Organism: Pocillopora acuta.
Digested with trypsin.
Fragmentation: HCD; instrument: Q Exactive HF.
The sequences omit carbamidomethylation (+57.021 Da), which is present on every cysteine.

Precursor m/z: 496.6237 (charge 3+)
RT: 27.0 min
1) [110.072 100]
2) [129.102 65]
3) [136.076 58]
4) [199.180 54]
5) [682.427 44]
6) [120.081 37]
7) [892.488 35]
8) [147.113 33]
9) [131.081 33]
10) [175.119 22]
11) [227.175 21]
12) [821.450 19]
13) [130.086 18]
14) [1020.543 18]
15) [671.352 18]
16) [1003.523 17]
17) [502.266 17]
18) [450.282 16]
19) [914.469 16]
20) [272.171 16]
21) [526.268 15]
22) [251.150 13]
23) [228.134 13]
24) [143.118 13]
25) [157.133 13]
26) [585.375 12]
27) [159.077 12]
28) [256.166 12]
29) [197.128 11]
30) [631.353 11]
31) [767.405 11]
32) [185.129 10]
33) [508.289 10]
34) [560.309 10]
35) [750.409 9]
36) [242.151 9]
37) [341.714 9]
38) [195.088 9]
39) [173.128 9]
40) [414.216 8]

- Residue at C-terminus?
  Lysine (K).

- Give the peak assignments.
  147.113  y1
197.128  y3^2+
750.409  y6
821.450  y7
892.488  y8
1020.543  y9
560.309  y10^2+
631.353  y12^2+
227.175  b2
129.102  y1-H2O
130.086  y1-NH3
1003.523  y9-NH3
502.266  y9-NH3^2+
199.180  a2
242.151  AAV internal
256.166  LAA internal
120.081  imm(F)

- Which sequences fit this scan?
  * ILAAVQAANDKFVK (confidence 0.99)

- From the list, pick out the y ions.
  y1, y3, y6, y7, y8, y9, y10 and y12.

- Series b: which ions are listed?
  b2.